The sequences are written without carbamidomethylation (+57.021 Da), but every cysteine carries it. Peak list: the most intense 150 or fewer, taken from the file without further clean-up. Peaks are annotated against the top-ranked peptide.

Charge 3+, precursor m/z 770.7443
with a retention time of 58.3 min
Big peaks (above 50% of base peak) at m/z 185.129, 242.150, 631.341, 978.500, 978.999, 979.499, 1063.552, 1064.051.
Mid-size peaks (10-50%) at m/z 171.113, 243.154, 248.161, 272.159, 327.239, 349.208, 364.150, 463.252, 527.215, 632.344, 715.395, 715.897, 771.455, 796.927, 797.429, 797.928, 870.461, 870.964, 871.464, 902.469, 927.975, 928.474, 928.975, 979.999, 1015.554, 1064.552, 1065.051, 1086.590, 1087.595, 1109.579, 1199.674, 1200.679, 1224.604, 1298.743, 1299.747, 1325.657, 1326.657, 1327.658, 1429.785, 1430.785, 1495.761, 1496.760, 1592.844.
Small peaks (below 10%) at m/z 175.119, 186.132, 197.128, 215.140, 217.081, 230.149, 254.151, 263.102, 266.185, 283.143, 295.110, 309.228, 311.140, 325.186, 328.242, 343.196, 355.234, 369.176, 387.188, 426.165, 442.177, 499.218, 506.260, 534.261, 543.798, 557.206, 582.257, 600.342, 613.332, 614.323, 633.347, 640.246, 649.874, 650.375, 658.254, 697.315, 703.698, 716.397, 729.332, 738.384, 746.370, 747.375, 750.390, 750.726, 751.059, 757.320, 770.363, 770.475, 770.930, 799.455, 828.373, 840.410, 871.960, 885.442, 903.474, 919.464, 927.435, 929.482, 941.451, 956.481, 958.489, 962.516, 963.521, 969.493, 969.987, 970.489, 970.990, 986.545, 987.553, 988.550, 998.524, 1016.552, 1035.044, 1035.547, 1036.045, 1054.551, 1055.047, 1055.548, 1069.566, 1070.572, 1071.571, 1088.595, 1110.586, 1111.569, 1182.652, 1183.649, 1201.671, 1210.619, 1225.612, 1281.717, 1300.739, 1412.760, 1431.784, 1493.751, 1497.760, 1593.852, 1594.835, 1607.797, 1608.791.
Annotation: y(2) (248.161); y(3) (349.208); y(4) (463.252); y(6) (631.341); y(7) (746.370); y(8) (902.469); y(9) (1015.554); y(10) (1086.590); y(10)++ (543.798); y(11) (1199.674); y(11)++ (600.342); y(12) (1298.743); y(12)++ (649.874); y(13) (1429.785); y(13)++ (715.395); y(14) (1592.844); y(14)++ (796.927); y(15)++ (870.461); y(16)++ (927.975); y(17)++ (978.500); y(18)++ (1035.044); y(19)++ (1063.552); b(2) (185.129); b(3) (242.150); b(4) (355.234); y(2)-H2O (230.149); y(6)-H2O (613.332); y(8)-NH3 (885.442); y(9)-NH3 (998.524); y(10)-NH3 (1069.566); y(11)-NH3 (1182.652); y(12)-NH3 (1281.717); y(13)-NH3 (1412.760); y(16)-NH3++ (919.464); y(17)-H2O++ (969.493); y(17)-NH3++ (969.987); y(19)-H2O++ (1054.551); a(4) (327.239); int LG (171.113); int IT-H2O (197.128); int IT (215.140); int TD (217.081); int GIT-H2O (254.151); int DF (263.102); int GIT (272.159); int PAN (283.143); int YM (295.110); int FY (311.140); int TDF (364.150); int GITD (387.188); int DFY (426.165); int FYM (442.177); int TDFY (527.215); int DFYM (557.206); b(2) isotope (186.132); b(3) isotope (243.154); a(4) isotope (328.242); y(6) isotope (632.344); y(6) 2nd isotope (633.347); y(12)++ isotope (650.375); y(13)++ isotope (715.897); y(13)++ 2nd isotope (716.397); y(7) isotope (747.375); y(14)++ isotope (797.429); y(14)++ 2nd isotope (797.928); y(15)++ isotope (870.964); y(15)++ 2nd isotope (871.464); y(15)++ 3rd isotope (871.960); y(8) isotope (903.474); y(16)++ isotope (928.474); y(16)++ 2nd isotope (928.975); y(16)++ 3rd isotope (929.482); y(17)-NH3++ isotope (970.489); y(17)-NH3++ 2nd isotope (970.990); y(17)++ isotope (978.999); y(17)++ 2nd isotope (979.499); y(17)++ 3rd isotope (979.999); y(9) isotope (1016.552); y(18)++ isotope (1035.547); y(18)++ 2nd isotope (1036.045); y(19)-H2O++ isotope (1055.047); y(19)-H2O++ 2nd isotope (1055.548); y(19)++ isotope (1064.051); y(19)++ 2nd isotope (1064.552); y(19)++ 3rd isotope (1065.051); y(10)-NH3 isotope (1070.572); y(10)-NH3 2nd isotope (1071.571); y(10) isotope (1087.595); y(10) 2nd isotope (1088.595); y(11)-NH3 isotope (1183.649); y(11) isotope (1200.679); y(12) isotope (1299.747); y(13) isotope (1430.785); y(13) 2nd isotope (1431.784); y(14) isotope (1593.852)
Likeliest peptide: ALGITDFYMVLALRDPANTTK (confidence 99%)
Formula: C104H168N26O31S
Calculated mass: 2309.2090 Da
Precursor error: +0.9 ppm
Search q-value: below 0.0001
From protein: Threonine--tRNA ligase (thrS, Q0RTX6)
Order not shown by the fragments: A1-L2, P16-A17, T20-K21

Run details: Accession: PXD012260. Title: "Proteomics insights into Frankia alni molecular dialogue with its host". Origin (species): Frankia alni ACN14a. Sample conditions: strain: ACN14a. Peptides were generated by digestion with trypsin. Measurements were performed with Q Exactive as the instrument.